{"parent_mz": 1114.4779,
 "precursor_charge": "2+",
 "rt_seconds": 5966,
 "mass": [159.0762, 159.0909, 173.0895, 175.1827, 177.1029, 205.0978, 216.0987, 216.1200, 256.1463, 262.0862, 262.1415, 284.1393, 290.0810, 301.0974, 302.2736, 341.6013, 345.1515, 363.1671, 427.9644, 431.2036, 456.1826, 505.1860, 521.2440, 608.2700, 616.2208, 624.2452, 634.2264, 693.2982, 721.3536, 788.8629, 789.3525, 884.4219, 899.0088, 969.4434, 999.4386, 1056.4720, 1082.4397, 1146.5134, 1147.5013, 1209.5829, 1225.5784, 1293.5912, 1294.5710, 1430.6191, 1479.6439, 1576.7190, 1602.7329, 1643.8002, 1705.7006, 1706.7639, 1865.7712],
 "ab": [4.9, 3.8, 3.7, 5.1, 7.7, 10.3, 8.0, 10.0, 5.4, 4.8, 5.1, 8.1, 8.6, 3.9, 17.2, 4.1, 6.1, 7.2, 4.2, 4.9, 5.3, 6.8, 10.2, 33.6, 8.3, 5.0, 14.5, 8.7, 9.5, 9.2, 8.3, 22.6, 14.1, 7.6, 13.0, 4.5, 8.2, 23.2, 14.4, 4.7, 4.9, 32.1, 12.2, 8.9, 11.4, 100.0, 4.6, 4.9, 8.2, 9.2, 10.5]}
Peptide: GFGTC[Carbamidomethyl]EPWFFDYISC[Carbamidomethyl]VDK
Confidence: confident
Theoretical neutral mass: 2226.9391 Da
Precursor error: +1.0 ppm
Explained intensity: 66%
Bonds covered: 12 of 17
Matched peaks: 159.08: GT internal; 159.09: immonium W; 177.10: a2+; 205.10: b2+; 256.15: PW-CO internal; 262.09: TC[Carbamidomethyl] internal; 262.14: y2+; 284.14: PW internal; 290.08: C[Carbamidomethyl]E internal; 345.15: b4-H2O+; 363.17: b4+; 505.19: b5-H2O+; 521.24: y4+; 608.27: y5+; 634.23: b6-H2O+; 721.35: y6+; 788.86: y12++; 884.42: y7+; 999.44: y8+; 1082.44: b9+; 1146.51: y9+; 1293.59: y10+; 1479.64: y11+; 1576.72: y12+; 1865.77: y14+

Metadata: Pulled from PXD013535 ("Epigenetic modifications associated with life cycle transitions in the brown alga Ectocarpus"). The biological material was derived from Ectocarpus siliculosus. Experimental condition: strain: Ec32; material: histones from isolated nuclei; extract: acid-extracted histones, SDS-PAGE gel band, protease digest. Protein digestion was performed with trypsin. The instrument was Q Exactive HF-X, and the fragmentation method was HCD.